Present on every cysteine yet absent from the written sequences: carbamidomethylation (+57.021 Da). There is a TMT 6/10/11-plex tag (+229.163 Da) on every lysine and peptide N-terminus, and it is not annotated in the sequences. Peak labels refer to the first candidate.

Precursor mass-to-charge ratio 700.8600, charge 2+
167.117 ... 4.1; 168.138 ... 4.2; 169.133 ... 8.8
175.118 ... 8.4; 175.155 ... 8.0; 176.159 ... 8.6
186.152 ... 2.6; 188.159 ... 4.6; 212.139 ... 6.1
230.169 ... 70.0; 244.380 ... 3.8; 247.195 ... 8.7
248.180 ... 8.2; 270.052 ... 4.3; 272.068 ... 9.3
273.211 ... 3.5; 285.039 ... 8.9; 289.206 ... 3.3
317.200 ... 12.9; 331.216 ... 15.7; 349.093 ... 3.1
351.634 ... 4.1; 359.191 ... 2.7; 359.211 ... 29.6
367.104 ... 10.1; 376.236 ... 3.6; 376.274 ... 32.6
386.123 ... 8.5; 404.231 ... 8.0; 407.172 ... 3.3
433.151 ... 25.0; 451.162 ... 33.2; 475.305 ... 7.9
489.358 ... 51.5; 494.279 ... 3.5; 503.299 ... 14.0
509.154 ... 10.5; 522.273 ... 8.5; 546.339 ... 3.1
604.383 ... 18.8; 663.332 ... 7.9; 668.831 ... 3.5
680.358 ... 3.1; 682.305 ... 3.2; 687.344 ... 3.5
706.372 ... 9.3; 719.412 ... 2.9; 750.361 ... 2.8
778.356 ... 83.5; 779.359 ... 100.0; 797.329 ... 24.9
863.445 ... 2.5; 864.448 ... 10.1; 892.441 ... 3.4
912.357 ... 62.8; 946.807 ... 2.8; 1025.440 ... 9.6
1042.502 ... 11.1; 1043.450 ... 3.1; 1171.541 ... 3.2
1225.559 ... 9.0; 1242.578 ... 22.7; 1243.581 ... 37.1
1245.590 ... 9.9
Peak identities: 230.169 whole tag, 912.357 b5+, 489.358 y2+, 376.274 y1+, 359.211 b1+, 797.329 b4+, 604.383 y3+, 331.216 a1+, 1042.502 y6+, 1025.440 b6+, 522.273 b2+, 494.279 a2+, 682.305 b3+, 719.412 y4+
Candidates:
1. EYCDDIK: confident
PTMs: only the fixed ones
Formula: C55[13C]8H99N11[15N]2O20S
Bond coverage: 6 of 6
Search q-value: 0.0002
From protein: tyrosine--tRNA ligase (CHLRE_03g145727v5, A0A2K3DVA7)
Protein positions: 234-240
Protein's organism: Chlamydomonas reinhardtii
Stretches of unproven order: none

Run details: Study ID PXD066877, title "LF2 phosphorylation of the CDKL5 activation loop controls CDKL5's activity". This one is from Chlamydomonas reinhardtii. Recorded for this sample: method: TMT 6-plex, Q Exactive Plus. Proteins were cut into peptides with trypsin. These are HCD spectra.